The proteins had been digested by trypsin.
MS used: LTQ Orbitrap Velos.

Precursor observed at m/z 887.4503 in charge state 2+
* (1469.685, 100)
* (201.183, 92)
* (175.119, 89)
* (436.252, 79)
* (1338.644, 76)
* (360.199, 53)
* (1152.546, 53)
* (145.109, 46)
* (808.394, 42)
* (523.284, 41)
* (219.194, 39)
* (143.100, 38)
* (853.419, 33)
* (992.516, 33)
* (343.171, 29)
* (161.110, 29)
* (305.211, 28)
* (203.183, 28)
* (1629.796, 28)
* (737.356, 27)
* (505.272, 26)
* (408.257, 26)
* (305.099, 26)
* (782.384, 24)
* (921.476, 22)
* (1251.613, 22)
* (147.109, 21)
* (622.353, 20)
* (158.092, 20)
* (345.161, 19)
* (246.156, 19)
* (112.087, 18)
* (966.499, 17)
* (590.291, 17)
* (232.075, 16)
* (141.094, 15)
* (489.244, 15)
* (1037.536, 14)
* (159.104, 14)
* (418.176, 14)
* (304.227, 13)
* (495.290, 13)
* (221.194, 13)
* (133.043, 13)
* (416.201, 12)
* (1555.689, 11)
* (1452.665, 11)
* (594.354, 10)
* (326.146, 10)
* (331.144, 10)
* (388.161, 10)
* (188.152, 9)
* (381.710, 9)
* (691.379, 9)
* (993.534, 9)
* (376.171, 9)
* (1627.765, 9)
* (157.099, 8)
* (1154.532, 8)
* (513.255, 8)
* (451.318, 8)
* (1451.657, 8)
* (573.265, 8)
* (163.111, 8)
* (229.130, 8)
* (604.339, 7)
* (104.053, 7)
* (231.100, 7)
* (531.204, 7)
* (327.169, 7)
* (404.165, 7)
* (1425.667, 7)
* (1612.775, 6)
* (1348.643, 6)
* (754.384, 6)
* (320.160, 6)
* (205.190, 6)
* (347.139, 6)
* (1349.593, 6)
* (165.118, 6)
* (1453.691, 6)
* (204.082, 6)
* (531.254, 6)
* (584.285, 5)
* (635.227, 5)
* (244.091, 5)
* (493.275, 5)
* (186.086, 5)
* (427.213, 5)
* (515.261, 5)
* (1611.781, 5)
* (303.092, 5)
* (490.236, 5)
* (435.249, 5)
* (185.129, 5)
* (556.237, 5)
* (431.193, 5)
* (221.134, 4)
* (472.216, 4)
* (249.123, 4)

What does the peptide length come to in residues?
13 residues in total.

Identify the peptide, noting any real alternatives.
(+304.21)-MSVC(+57.02)ALAFTENAR
Confidence: 99%

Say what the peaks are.
imm M = 104.05 | imm R-17 = 112.09 | imm C(cam) = 133.04 | y1-17 = 158.09 | y1 = 175.12 | internal-AL = 185.13 | internal-NA = 186.09 | internal-C(+57.02)A-28 = 204.08 | y2-17 = 229.13 | internal-C(+57.02)A = 232.08 | internal-EN = 244.09 | y2 = 246.16 | internal-FT = 249.12 | intact tag = 305.21 | internal-AFT = 320.16 | internal-VC(+57.02)A = 331.14 | y3-17 = 343.17 | internal-C(+57.02)AL = 345.16 | internal-SVC(+57.02) = 347.14 | y3 = 360.20 | a1 = 408.26 | internal-SVC(+57.02)A = 418.18 | b1 = 436.25 | y4-17 = 472.22 | y4 = 489.24 | a2 = 495.29 | b2-18 = 505.27 | b2 = 523.28 | y5-17 = 573.27 | y5 = 590.29 | a3 = 594.35 | b3-18 = 604.34 | b3 = 622.35 | y6 = 737.36 | a4 = 754.38 | b4 = 782.38 | y7 = 808.39 | b5 = 853.42 | y8 = 921.48 | b6 = 966.50 | y9 = 992.52 | b7 = 1037.54 | y10 = 1152.55 | y11 = 1251.61 | y12 = 1338.64

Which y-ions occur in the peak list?
y1, y2, y3, y4, y5, y6, y7, y8, y9, y10, y11 and y12.

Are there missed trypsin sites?
Zero.